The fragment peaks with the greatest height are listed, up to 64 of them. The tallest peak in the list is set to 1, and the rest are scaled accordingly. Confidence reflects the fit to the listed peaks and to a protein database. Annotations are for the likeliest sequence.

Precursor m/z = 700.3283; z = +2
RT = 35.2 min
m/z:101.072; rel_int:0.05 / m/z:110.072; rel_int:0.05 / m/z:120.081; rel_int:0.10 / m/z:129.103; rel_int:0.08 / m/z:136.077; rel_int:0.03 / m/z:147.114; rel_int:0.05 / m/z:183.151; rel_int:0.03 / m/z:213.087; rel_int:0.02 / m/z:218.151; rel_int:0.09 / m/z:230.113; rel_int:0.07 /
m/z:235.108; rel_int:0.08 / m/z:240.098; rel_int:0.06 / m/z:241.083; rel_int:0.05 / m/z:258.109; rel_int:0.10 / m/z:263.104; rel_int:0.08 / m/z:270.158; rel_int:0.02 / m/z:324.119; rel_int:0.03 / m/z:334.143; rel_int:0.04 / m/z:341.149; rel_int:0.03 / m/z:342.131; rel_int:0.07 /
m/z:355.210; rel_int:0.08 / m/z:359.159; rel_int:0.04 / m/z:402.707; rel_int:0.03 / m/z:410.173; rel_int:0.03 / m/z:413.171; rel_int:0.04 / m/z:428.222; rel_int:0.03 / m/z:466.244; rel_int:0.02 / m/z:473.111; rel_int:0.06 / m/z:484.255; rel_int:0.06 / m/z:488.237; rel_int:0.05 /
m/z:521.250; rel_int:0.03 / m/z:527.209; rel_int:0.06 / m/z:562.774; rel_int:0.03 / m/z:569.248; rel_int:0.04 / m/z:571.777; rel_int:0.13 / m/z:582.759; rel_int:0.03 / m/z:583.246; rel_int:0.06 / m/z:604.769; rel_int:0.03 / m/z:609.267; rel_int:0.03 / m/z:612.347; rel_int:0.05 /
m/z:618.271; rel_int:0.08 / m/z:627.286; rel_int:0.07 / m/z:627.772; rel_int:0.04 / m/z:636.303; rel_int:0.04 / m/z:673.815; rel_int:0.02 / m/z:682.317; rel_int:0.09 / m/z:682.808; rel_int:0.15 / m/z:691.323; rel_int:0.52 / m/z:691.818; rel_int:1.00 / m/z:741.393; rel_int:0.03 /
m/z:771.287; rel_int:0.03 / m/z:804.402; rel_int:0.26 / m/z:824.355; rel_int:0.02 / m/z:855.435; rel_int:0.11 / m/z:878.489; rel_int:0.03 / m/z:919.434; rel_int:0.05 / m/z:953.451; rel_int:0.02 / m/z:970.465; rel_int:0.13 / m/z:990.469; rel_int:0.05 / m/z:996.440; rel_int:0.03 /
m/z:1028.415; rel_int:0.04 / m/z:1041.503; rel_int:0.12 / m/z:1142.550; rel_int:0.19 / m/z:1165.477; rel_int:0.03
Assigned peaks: 101.072: a1 | 110.072: imm. H | 129.103: y1-H2O | 147.114: y1 | 218.151: y2 | 230.113: a2 | 240.098: b2-H2O | 241.083: b2-NH3 | 258.109: b2 | 341.149: b3-H2O | 342.131: b3-NH3 | 355.210: y3 | 359.159: b3 | 413.171: b4-NH3 | 428.222: y7^2+ | 466.244: y4-H2O | 484.255: y4 | 521.250: y9^2+ | 527.209: b5-H2O | 562.774: y10-H2O^2+ | 571.777: y10^2+ | 582.759: b10-H2O^2+ | 583.246: b10-NH3^2+ | 612.347: y5 | 618.271: b11-H2O^2+ | 627.286: y11-H2O^2+ | 636.303: y11^2+ | 691.323: precursor-H2O^2+ | 691.818: precursor-NH3^2+ | 741.393: y6 | 771.287: b7-NH3 | 855.435: y7 | 953.451: y8-NH3 | 970.465: y8 | 1028.415: b9-NH3 | 1041.503: y9 | 1142.550: y10 | 1165.477: b10-NH3
Proposed peptide: QETADNEKEHAK, 99%
Mods: none | Calculated monoisotopic mass: 1398.6375 Da | Error: +3.2 ppm | Bonds covered: 11 of 11 | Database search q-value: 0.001 | Order not fixed by the main ion series: none

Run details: Species sampled: Desulfofundulus sp. TPOSR. The protease used was trypsin. The spectra come from Orbitrap Exploris 480, and fragmentation was by HCD.